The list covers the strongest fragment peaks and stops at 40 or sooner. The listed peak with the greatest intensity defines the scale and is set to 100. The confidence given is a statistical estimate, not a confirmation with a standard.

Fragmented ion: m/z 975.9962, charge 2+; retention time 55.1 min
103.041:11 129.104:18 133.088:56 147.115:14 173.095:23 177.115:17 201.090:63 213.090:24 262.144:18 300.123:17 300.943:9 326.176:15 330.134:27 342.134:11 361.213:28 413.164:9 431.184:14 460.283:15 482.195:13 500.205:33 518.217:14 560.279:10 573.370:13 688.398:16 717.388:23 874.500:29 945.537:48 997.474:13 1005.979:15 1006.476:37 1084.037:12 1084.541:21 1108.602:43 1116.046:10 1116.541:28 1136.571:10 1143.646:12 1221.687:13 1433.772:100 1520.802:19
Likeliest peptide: AEETSPDLYASVDLVVDK
How sure: 99%
Formula: C85H135N19O33 | Theoretical neutral mass: 1949.9470 Da | Error: +15.8 ppm | Cleavages seen: 14 of 17 | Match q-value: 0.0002
Matched peaks: 147.115 = y1, 262.144 = y2, 361.213 = y3, 460.283 = y4, 573.370 = y5, 688.398 = y6, 874.500 = y8, 945.537 = y9, 1108.602 = y10, 1221.687 = y11, 1433.772 = y13, 717.388 = y13^2, 1520.802 = y14, 201.090 = b2, 330.134 = b3, 431.184 = b4, 518.217 = b5, 129.104 = y1-H2O, 500.205 = b5-H2O, 173.095 = a2, 213.090 = int. PD, 300.123 = int. SPD, 326.176 = int. PDL, 560.279 = int. PDLYA

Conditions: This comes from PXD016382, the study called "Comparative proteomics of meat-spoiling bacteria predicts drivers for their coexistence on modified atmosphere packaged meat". The sample: material: bacterial cells; medium: meat simulation medium; time: exponential growth phase. The enzyme used for digestion was trypsin. The peptide ions were fragmented by HCD; the mass spectrometer was Q Exactive HF-X.